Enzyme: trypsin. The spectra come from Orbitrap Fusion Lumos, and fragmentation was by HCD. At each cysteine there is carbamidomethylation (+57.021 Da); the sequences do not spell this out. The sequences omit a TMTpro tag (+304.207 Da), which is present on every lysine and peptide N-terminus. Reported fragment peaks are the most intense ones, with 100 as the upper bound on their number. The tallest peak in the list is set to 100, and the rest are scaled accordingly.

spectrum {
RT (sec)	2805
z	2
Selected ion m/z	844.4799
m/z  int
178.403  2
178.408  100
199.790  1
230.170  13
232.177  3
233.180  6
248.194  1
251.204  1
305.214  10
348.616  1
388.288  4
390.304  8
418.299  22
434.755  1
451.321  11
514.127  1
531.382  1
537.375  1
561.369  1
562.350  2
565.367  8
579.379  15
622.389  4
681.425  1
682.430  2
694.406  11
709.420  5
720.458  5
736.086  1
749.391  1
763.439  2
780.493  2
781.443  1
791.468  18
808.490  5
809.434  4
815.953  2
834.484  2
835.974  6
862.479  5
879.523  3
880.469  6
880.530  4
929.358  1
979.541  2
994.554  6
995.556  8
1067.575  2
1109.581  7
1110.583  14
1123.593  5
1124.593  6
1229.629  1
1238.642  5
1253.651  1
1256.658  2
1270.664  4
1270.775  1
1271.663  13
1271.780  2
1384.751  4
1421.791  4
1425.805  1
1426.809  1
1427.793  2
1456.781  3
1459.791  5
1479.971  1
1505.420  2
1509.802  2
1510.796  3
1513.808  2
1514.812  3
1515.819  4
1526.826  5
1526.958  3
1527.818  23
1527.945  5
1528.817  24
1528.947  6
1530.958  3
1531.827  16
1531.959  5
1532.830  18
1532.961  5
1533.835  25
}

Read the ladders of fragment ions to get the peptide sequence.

Charge 2+ and m/z 844.4799 put the neutral mass of the precursor at 1686.945 Da.

y ladder as read from the C-terminus, with water plus a proton (19.018) as the base:
y1 451.321: +432.303 = K(+304.21)
y2 579.379: +128.058 = Q
y3 694.406: +115.027 = D
y4 809.434: +115.028 = D
y5 880.469: +71.035 = A
y6 979.541: +99.072 = V
y8 1123.593: +144.052 = possibly G + S (order not shown)
y9 1270.664: +147.071 = F
Subtracting the last y ion from MH+: 417.29 = L/I with the terminal +304.21

Start at 1.007 (a proton) and follow the b series from the N-terminus:
b1 418.299: +417.292 = L/I with the terminal +304.21
b2 565.367: +147.068 = F
b3 622.389: +57.022 = G
b4 709.420: +87.031 = S
b5 808.490: +99.070 = V
b6 879.523: +71.033 = A
b7 994.554: +115.031 = D
b8 1109.581: +115.027 = D
Mass difference, last b ion to MH+ minus H2O: 560.36 = possibly K(+304.21) + Q (order not shown)

For the matched peptide, LFGSVADDQK, the calculated mass is 1686.944 Da. Caveat: nothing in these steps tells L from I.

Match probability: 0.99
Fragment assignments:
451.321	y1 +K
579.379	y2 +Q
694.406	y3 +D
809.434	y4 +D
880.469	y5 +A
979.541	y6 +V
1123.593	y8 +GS
1270.664	y9 +F
418.299	b1 +L
565.367	b2 +F
622.389	b3 +G
709.420	b4 +S
808.490	b5 +V
879.523	b6 +A
994.554	b7 +D
1109.581	b8 +D
561.369	y2-H2O
562.350	y2-NH3
390.304	a1
537.375	a2
681.425	a4
780.493	a5
835.974	precursor-NH3 2+
305.214	intact tag
1124.593	y8 M+1